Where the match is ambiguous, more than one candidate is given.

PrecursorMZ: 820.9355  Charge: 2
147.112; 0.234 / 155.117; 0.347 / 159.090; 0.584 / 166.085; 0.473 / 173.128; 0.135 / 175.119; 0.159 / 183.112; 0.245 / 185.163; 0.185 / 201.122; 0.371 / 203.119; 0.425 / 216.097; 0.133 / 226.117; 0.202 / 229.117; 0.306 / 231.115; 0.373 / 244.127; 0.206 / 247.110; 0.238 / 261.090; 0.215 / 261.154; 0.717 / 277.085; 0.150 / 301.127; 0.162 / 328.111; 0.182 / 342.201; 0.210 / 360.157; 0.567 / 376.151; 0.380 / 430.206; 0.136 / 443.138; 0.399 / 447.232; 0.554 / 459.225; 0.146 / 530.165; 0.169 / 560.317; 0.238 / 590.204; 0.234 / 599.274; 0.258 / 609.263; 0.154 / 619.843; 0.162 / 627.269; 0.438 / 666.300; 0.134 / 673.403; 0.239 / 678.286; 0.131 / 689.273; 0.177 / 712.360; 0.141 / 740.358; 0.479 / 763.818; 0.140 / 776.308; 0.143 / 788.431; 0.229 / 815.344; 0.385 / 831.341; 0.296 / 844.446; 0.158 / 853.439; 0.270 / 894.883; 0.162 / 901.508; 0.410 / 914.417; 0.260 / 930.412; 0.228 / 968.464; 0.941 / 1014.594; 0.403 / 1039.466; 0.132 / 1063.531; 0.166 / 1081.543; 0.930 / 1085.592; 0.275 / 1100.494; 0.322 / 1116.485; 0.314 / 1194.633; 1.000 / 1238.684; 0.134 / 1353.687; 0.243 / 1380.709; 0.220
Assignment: SSLDSHLLDLLWNK - 0.95
Modified residues: none; Elemental formula: C74H117N19O23; Theoretical neutral mass: 1639.8570 Da; Measured neutral mass: 1639.856 Da; Order taken from the database: S1-D4, S5-H6
Fragment annotation:
147.112; 0.234 "y1" / 155.117; 0.347 "unknown" / 159.090; 0.584 "imm W" / 166.085; 0.473 "unknown" / 173.128; 0.135 "internal SL-CO" / 175.119; 0.159 "unknown" / 183.112; 0.245 "internal SL-H2O" / 185.163; 0.185 "unknown" / 201.122; 0.371 "internal SL" / 203.119; 0.425 "unknown" / 216.097; 0.133 "unknown" / 226.117; 0.202 "unknown" / 229.117; 0.306 "internal LD" / 231.115; 0.373 "unknown" / 244.127; 0.206 "y2-NH3" / 247.110; 0.238 "unknown" / 261.090; 0.215 "unknown" / 261.154; 0.717 "y2" / 277.085; 0.150 "unknown" / 301.127; 0.162 "internal WN" / 328.111; 0.182 "unknown" / 342.201; 0.210 "internal LLD" / 360.157; 0.567 "unknown" / 376.151; 0.380 "unknown" / 430.206; 0.136 "y3-NH3" / 443.138; 0.399 "unknown" / 447.232; 0.554 "y3" / 459.225; 0.146 "unknown" / 530.165; 0.169 "unknown" / 560.317; 0.238 "y4" / 590.204; 0.234 "unknown" / 599.274; 0.258 "a6" / 609.263; 0.154 "b6-H2O" / 619.843; 0.162 "y10 2+" / 627.269; 0.438 "b6" / 666.300; 0.134 "unknown" / 673.403; 0.239 "y5" / 678.286; 0.131 "unknown" / 689.273; 0.177 "unknown" / 712.360; 0.141 "a7" / 740.358; 0.479 "b7" / 763.818; 0.140 "unknown" / 776.308; 0.143 "unknown" / 788.431; 0.229 "y6" / 815.344; 0.385 "unknown" / 831.341; 0.296 "unknown" / 844.446; 0.158 "unknown" / 853.439; 0.270 "b8" / 894.883; 0.162 "unknown" / 901.508; 0.410 "y7" / 914.417; 0.260 "unknown" / 930.412; 0.228 "unknown" / 968.464; 0.941 "b9" / 1014.594; 0.403 "y8" / 1039.466; 0.132 "unknown" / 1063.531; 0.166 "b10-H2O" / 1081.543; 0.930 "b10" / 1085.592; 0.275 "unknown" / 1100.494; 0.322 "unknown" / 1116.485; 0.314 "unknown" / 1194.633; 1.000 "b11" / 1238.684; 0.134 "y10" / 1353.687; 0.243 "unknown" / 1380.709; 0.220 "b12"

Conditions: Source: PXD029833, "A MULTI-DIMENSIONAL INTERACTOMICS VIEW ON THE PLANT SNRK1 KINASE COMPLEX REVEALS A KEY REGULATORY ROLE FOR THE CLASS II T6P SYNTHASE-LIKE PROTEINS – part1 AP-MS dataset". Origin (species): Arabidopsis thaliana. Proteolysis was carried out with trypsin.